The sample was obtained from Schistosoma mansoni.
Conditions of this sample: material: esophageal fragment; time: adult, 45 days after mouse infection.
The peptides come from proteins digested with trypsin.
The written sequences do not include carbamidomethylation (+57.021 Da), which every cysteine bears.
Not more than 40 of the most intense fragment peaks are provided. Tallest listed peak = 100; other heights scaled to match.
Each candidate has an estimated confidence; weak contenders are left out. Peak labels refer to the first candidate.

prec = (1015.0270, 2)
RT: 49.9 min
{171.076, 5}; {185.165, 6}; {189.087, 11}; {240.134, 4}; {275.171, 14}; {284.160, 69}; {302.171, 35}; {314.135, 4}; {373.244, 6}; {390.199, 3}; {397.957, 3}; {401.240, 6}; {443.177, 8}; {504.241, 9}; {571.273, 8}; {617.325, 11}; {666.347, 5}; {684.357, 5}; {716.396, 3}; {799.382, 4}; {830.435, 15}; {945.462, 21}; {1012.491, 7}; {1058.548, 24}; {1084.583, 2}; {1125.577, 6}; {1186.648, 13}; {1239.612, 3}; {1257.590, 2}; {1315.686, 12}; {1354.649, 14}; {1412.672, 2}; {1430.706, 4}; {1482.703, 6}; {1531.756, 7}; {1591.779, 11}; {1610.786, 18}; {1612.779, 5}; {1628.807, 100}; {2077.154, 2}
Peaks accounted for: y3 at 275.17 | y4 at 390.20 | y5 at 504.24 | y6 at 617.33 | y7 at 716.40 | y8 at 830.44 | y9 at 945.46 | y10 at 1058.55 | y11 at 1186.65 | y12 at 1315.69 | y13 at 1430.71 | y14 at 1531.76 | y15 at 1628.81 | b2 at 189.09 | b3 at 302.17 | b4 at 401.24 | b10 at 1084.58 | b2-H2O at 171.08 | b3-H2O at 284.16 | a4 at 373.24 | internal PTD at 314.14 | internal PTDE at 443.18 | internal PTDEK at 571.27 | internal PTDEKI at 684.36
Proposed peptide: TSLVPTDEKIDNVLNDGAK
Match confidence: 99%
Precursor mass error: +1.0 ppm
Cleavages seen: 15 of 18
Protein match: Spectrin beta chain (A0A3Q0KNV9)
Taxon: Schistosoma mansoni